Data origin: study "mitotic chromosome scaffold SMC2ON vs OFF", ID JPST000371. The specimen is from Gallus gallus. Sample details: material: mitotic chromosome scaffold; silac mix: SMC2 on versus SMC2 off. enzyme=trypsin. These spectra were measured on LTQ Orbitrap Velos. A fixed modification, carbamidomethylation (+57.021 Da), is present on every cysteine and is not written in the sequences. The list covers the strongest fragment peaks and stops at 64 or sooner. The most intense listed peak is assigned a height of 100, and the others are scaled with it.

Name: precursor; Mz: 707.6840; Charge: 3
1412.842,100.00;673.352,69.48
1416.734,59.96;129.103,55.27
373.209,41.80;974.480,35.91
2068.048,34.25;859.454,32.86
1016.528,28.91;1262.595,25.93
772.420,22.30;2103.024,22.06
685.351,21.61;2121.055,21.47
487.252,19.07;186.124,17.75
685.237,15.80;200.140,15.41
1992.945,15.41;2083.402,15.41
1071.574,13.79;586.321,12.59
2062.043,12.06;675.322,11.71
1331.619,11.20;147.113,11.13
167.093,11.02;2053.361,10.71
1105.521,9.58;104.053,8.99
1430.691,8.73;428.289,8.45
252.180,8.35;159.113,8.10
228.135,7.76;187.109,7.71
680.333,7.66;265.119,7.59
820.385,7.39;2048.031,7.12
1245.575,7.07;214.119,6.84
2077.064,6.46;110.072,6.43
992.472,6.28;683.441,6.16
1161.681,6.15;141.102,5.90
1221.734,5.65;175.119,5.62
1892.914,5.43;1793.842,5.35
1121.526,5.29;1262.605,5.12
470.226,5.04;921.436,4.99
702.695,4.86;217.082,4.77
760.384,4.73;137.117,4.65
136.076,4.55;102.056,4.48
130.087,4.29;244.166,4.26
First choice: KSVLKEDTDMDSVSVNPEK, confident
Chemical formula: C88H149N23O35S
Calculated mass: 2120.0307 Da
Bonds covered: 11 of 18
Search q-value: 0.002
Protein's organism: Gallus gallus
Measured neutral mass: 2120.030 Da
Residues the ladder does not order: S2-L4, K5-D9, P17-E18
Annotation: 102.056 imm E; 104.053 imm M; 129.103 y1-H2O+; 130.087 y1-NH3+; 147.113 y1+; 186.124 internal-VN-CO; 187.109 y3++; 214.119 internal-VN; 217.082 internal-DT; 373.209 y3+; 428.289 b4+; 470.226 y4-NH3+; 487.252 y4+; 586.321 y5+; 673.352 y6+; 675.322 b12++; 772.420 y7+; 859.454 y8+; 974.480 y9+; 1016.528 b9+; 1105.521 y10+; 1245.575 b11-NH3+; 1262.595 b11+; 1331.619 b12-H2O+; 1430.691 b13-H2O+; 1992.945 y18+; 2121.055 p+